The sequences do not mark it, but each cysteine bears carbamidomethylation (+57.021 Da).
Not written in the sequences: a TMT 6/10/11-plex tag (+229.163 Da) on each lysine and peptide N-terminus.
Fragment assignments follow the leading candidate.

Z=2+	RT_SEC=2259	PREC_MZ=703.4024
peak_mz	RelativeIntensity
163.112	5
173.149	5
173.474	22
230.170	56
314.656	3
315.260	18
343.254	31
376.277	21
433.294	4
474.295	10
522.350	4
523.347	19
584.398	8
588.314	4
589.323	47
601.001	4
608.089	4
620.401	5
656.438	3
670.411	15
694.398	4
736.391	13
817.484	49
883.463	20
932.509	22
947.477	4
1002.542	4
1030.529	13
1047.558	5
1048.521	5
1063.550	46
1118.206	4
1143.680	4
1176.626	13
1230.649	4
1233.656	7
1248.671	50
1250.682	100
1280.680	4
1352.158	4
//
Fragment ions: 230.17 (intact tag) | 817.48 (y4) | 589.32 (b3) | 1063.55 (y6) | 343.25 (b1) | 932.51 (y5) | 376.28 (y1) | 883.46 (b5) | 523.35 (y2) | 315.26 (a1) | 670.41 (y3) | 736.39 (b4) | 1030.53 (b6) | 474.30 (b2) | 694.40 (parent-H2O^2)
Proposed sequence: IMDFFFK (very strong)
Molecular formula: C64[13C]8H106N10[15N]2O14S
Calculated monoisotopic mass: 1404.7881 Da
Precursor error: +1.5 ppm
Explained intensity: 58%
Order taken from the database: none

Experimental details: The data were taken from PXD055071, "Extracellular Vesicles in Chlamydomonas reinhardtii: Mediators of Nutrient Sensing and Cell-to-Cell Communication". The sample analysed here came from Chlamydomonas reinhardtii. Sample details: material: extracellular vesicles from culture medium. Digested with trypsin. Instrument = Orbitrap Fusion; fragmentation = HCD.